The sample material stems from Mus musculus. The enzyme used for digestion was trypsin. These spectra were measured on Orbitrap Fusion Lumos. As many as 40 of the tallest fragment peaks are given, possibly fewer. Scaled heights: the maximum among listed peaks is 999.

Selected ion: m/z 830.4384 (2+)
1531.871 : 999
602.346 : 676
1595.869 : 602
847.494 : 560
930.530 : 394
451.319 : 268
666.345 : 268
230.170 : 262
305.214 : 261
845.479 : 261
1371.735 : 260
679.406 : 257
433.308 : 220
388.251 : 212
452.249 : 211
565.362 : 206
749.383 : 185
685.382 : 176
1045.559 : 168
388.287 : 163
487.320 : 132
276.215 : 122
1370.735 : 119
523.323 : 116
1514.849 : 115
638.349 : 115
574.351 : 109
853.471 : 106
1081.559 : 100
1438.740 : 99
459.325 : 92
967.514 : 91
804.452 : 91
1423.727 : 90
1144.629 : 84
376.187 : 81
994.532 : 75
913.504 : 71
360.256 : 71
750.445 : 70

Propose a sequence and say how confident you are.
(+304.21)-M(+15.99)VDM(+15.99)PANNK(+304.21)
P(correct): 99%
Lower-ranked matches: nothing close

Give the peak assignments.
305.21 [intact tag] | 433.31 [y1-H2O] | 451.32 [y1] | 452.25 [b1] | 487.32 [b2-CH4SO] | 523.32 [a2] | 565.36 [y2] | 602.35 [b3-CH4SO] | 638.35 [a3] | 666.35 [b3] | 679.41 [y3] | 749.38 [b4-CH4SO] | 750.45 [y4] | 847.49 [y5] | 930.53 [y6-CH4SO] | 994.53 [y6] | 1045.56 [y7-CH4SO] | 1144.63 [y8-CH4SO]

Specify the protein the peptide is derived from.
Methyltransferase-like 26 (Mettl26, Q9DCS2), residues 189 to 197.

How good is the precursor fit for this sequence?
Theoretical m/z = 830.4381, thus error = +0.3 ppm.

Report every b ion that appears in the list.
b1 and b3.